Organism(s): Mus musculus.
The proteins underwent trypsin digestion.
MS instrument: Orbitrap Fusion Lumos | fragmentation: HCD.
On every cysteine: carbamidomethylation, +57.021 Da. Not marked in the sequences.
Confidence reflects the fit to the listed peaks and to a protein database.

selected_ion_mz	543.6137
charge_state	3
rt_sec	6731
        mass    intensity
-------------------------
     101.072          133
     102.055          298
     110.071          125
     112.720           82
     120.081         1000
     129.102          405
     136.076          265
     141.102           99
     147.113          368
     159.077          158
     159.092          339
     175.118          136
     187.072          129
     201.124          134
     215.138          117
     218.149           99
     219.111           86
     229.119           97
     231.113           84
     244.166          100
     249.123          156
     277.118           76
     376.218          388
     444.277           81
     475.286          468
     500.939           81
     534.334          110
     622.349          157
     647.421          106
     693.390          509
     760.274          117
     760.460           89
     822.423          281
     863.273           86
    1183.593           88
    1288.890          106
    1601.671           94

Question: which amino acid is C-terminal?
It is lysine (K).

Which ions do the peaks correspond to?
- 120.081: immonium F
- 693.390: y7
- 475.286: y5
- 129.102: y1-H2O
- 376.218: y4
- 147.113: y1
- 102.055: immonium E
- 822.423: y8
- 159.077: a2
- 622.349: y6
- 201.124: y2-NH3
- 101.072: immonium Q
- 187.072: b2
- 218.149: y2
- 219.111: int(AF)

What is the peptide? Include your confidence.
DAQGPGPALEAFVSAAK
Match probability: 99%

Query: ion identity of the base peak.
m/z 120.081 is due to immonium F, that is, the immonium ion of phenylalanine.

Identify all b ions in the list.
b2.